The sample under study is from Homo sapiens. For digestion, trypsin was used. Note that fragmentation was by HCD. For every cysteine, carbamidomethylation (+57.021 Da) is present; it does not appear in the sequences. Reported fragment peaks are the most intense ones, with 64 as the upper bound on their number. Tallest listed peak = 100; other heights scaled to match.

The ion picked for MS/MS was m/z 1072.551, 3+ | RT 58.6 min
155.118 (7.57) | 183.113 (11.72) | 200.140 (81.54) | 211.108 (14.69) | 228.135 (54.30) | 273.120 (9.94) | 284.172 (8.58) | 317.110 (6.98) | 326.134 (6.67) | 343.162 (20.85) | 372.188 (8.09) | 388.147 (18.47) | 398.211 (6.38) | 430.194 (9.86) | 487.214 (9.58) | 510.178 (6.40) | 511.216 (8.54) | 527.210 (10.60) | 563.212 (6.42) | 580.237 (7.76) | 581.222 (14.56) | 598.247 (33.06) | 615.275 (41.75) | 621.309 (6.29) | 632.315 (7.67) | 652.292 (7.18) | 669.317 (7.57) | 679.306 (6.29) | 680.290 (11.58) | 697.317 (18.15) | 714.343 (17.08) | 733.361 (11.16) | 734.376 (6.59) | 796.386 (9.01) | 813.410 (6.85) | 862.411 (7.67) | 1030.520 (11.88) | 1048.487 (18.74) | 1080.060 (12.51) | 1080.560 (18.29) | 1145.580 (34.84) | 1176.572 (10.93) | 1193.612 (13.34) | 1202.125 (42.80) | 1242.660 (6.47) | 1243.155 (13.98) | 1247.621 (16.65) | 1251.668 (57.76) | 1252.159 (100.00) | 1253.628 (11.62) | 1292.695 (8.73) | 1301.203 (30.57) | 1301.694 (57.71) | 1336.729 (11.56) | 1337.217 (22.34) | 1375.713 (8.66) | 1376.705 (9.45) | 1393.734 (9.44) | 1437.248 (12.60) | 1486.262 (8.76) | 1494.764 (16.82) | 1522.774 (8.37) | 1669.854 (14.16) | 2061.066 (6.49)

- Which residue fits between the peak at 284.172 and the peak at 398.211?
  The step is 114.039; asparagine (N) has residue mass 114.043 and matches it.

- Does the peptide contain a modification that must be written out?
  No modification to report.

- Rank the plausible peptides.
  NLDSNAVVIMVNYIFFKAKWETSFNHK [confident]

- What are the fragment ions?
  284.172 y2, 398.211 y3, 632.315 y5, 733.361 y6, 862.411 y7, 1048.487 y8, 1176.572 y9, 1247.621 y10, 1375.713 y11, 1522.774 y12, 1669.854 y13, 1030.520 y16 2+, 1080.060 y17 2+, 1145.580 y18 2+, 1202.125 y19 2+, 1251.668 y20 2+, 1301.203 y21 2+, 1393.734 y23 2+, 1437.248 y24 2+, 1494.764 y25 2+, 228.135 b2, 343.162 b3, 430.194 b4, 615.275 b6, 714.343 b7, 813.410 b8, 1193.612 y19-NH3 2+, 1242.660 y20-H2O 2+, 1243.155 y20-NH3 2+, 1486.262 y25-NH3 2+, 211.108 b2-NH3, 326.134 b3-NH3, 527.210 b5-NH3, 598.247 b6-NH3, 697.317 b7-NH3, 796.386 b8-NH3, 1253.628 b12-NH3, 200.140 a2, 273.120 internal-SNA, 317.110 internal-DSN, 372.188 internal-SNAV, 388.147 internal-DSNA, 1080.560 y17 2+ M+1, 1252.159 y20 2+ M+1, 1301.694 y21 2+ M+1, 1376.705 y11 M+1

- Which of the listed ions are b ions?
  b2, b3, b4, b6, b7 and b8.

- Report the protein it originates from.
  Plasma serine protease inhibitor (SERPINA5, P05154), residues 190 to 216.